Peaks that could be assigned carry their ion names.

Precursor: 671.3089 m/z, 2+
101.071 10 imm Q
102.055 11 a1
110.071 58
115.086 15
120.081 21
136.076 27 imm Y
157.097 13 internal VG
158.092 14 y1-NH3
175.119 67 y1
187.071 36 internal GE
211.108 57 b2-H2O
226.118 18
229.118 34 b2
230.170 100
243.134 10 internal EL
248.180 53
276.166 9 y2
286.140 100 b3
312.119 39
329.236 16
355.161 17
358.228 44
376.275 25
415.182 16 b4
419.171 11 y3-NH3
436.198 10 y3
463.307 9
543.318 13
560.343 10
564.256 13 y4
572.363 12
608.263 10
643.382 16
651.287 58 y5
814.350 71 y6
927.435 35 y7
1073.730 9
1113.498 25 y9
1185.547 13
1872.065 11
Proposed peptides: {"[Acetyl]-SVGELYSQC[Carbamidomethyl]TR": "99%"}
Mods: acetylation on the N-terminus and carbamidomethylation on C9 | Calculated monoisotopic mass: 1340.6031 Da | Mass error: +0.1 ppm | Explained intensity: 55% | Protein: Unconventional myosin-Vb (MYO5B, Q9ULV0) | Residues: 2-12 | Organism: Homo sapiens | Measured neutral mass: 1340.603 Da | Order not fixed by the main ion series: S1-V2

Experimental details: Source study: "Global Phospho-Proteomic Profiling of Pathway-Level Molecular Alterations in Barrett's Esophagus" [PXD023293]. The sample was taken from Homo sapiens. Recorded for this sample: material: esophageal biopsy; multiplexed: Barrett's esophagus, paired adjacent normal and non-Barrett's control biopsies. The proteins underwent trypsin digestion. The instrument was Q Exactive HF-X. Note that fragments of known charge are reported as if singly charged.